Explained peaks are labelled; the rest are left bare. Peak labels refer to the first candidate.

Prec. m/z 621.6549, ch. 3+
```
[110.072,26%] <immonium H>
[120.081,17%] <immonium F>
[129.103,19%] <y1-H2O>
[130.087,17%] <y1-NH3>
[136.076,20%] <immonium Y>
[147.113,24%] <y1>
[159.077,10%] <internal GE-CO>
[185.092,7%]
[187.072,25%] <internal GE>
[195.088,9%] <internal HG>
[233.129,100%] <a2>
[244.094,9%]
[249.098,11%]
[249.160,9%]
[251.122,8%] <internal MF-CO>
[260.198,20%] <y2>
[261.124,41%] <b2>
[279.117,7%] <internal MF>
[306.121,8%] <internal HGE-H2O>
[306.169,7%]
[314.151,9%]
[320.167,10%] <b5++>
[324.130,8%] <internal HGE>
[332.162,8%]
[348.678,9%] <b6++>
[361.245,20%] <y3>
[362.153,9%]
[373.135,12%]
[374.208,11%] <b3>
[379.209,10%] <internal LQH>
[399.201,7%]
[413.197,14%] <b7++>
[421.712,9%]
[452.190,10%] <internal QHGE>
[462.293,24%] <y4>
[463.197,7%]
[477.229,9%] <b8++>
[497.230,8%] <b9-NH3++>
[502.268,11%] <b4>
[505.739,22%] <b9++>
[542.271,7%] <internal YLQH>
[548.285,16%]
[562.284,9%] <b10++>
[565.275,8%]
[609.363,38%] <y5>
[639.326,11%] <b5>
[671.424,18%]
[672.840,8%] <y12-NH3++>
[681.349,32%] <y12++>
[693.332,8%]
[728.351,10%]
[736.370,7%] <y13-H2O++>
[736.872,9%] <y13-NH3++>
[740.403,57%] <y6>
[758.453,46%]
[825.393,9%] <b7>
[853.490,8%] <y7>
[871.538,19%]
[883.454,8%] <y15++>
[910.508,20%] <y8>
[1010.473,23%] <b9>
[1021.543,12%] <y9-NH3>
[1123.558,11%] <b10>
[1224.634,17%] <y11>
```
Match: PYLQHGEQGIMFTTLK, firm
Calculated monoisotopic mass: 1861.9397 Da | Mass error: +1.7 ppm | Intensity explained: 78% | Cleavages seen: 15 of 15 | Protein match: Alsin (ALS2, Q96Q42) | Protein's organism: Homo sapiens | Measured neutral mass: 1861.943 Da

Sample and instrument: Source organism: Homo sapiens. Ions fragmented via HCD.